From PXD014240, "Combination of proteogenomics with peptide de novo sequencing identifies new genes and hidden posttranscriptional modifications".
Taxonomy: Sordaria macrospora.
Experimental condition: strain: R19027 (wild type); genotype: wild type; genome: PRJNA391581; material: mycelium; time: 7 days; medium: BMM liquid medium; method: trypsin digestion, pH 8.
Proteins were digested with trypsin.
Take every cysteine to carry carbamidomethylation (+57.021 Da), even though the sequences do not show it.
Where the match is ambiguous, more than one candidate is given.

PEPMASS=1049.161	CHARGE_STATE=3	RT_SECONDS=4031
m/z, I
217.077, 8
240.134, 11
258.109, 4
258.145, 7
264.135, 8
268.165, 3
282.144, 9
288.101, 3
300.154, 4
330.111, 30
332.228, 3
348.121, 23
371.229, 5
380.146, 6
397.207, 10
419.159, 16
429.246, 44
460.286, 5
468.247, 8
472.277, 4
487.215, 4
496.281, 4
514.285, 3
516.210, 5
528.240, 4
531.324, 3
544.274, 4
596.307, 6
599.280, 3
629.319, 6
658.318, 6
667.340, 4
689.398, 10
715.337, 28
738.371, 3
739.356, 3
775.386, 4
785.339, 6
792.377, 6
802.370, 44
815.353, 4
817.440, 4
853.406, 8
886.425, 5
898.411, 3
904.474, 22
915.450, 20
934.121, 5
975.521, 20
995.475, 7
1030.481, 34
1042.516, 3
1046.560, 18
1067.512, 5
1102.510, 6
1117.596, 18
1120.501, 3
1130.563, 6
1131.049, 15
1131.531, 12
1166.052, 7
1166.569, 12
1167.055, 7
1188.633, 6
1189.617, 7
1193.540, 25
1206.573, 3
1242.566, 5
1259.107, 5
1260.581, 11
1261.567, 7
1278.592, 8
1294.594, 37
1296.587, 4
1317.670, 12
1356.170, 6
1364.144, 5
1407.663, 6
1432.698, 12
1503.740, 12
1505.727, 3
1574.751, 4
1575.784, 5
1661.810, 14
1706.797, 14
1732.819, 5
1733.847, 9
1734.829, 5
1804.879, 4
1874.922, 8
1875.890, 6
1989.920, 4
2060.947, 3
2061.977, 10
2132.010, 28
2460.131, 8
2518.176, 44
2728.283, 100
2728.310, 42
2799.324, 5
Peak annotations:
y3	332.23
y5	460.29
y6	531.32
y8	689.40
y9	817.44
y10	904.47
y11	975.52
y12	1046.56
y13	1117.60
y14	1188.63
y15	1317.67
y16	1432.70
y17	1503.74
y18	1574.75
y19	1661.81
y20	1732.82
y22	1874.92
y23	1989.92
y23^2	995.48
y24	2060.95
y25	2132.01
y27^2	1130.56
y28^2	1166.05
y29	2460.13
y30^2	1259.11
y32^2	1364.14
b3	348.12
b4	419.16
b5	516.21
b8	815.35
b3-18	330.11
int GEA	258.11
int PIG	268.17
int IGE-18	282.14
int IGE	300.15
int PIGE	397.21
int PIGEA	468.25
Ranked matches:
1. DTMAPIGEAGAAADAAASAADEAAAASQGTAGAGKK [99%]
Formula: C127H209N39O52S; Bond coverage: 27 of 35; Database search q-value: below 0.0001; Taxon: Sordaria macrospora; Neutral mass: 3144.461 Da